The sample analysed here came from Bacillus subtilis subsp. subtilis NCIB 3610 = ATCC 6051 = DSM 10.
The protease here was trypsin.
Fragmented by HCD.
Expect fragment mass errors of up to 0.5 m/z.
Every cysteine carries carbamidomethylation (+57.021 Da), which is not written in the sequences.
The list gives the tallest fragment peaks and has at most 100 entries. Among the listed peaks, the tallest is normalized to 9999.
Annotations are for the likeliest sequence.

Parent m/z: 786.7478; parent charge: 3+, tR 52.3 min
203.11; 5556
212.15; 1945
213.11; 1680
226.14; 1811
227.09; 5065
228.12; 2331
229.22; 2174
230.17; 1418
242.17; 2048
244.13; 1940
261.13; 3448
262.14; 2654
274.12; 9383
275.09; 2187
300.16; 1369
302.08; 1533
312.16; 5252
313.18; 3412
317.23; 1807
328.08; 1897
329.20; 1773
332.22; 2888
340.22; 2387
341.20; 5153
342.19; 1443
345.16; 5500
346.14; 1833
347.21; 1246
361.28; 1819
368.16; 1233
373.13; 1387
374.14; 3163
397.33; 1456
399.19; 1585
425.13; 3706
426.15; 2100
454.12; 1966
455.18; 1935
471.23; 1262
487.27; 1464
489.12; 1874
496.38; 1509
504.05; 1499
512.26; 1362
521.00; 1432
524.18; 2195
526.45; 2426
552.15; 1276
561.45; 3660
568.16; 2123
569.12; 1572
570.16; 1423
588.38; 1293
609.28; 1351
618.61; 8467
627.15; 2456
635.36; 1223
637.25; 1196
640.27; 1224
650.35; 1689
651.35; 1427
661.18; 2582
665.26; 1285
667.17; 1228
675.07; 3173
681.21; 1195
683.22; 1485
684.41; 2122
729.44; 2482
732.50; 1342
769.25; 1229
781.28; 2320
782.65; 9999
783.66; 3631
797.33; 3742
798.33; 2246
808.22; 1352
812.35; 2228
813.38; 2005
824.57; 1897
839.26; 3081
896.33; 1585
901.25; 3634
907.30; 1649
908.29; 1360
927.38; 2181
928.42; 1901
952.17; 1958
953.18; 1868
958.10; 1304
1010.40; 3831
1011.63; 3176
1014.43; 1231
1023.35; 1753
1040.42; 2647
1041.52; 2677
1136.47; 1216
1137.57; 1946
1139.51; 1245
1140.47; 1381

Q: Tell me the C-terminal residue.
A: That is lysine (K).

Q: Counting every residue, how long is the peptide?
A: 21 residues in total.

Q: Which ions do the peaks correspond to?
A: y2 +NK 261.13 | y3 +L 374.14 | y4 +L 487.27 | y5 +Y 650.35 | y6 +F 797.33 | y7 +V 896.33 | y9 +GG 1010.40 | b3 +AIF 332.22 | b6 +LTH 683.22 | b10++ 561.45 | b11++ +N 618.61 | b12++ +I 675.07 | b6-H2O 665.26 | y6 iso1 798.33

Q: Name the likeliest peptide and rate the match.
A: AIFLTHGHDENIGGVFYLLNK
Chance of being right: 0.99